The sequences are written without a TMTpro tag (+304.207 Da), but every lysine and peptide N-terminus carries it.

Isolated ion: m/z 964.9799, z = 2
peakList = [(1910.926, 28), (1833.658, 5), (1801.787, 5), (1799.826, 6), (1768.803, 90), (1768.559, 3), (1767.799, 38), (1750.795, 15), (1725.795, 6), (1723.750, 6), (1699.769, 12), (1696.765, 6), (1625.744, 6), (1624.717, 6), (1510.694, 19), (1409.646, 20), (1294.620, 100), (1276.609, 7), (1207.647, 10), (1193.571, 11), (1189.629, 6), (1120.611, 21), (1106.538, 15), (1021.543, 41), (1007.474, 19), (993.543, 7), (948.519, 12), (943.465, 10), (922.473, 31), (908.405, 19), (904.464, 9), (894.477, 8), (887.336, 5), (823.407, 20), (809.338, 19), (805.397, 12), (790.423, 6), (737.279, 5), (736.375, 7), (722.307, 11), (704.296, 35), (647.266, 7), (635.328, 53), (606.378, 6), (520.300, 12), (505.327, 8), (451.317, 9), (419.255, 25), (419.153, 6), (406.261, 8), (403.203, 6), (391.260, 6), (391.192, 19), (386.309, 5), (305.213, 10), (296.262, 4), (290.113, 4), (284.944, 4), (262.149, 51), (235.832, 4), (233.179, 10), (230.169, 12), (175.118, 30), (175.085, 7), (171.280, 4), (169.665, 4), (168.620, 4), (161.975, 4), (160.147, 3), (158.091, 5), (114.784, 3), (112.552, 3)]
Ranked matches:
  NTDTSVVVSW[Oxidation]EESR (75%)
  something else (25%)
Explained peaks:
y1 175.12
y2 262.15
y3 391.19
y5 722.31
y6 809.34
y7 908.41
y8 1007.47
y9 1106.54
y10 1193.57
y11 1294.62
y12 1409.65
y13 1510.69
b1 419.26
b2 520.30
b3 635.33
b4 736.38
b5 823.41
b6 922.47
b7 1021.54
b8 1120.61
b9 1207.65
y1-NH3 158.09
y5-H2O 704.30
y11-H2O 1276.61
b5-H2O 805.40
b6-H2O 904.46
b9-H2O 1189.63
a1 391.26
a6 894.48
a7 993.54
int SW[Oxidation] 290.11
int SW[Oxidation]E 419.15
cleaved tag 305.21

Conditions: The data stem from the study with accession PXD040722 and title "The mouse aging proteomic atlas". Sampled organism(s): Mus musculus. The digesting enzyme was trypsin. Instrument | Orbitrap Fusion Lumos.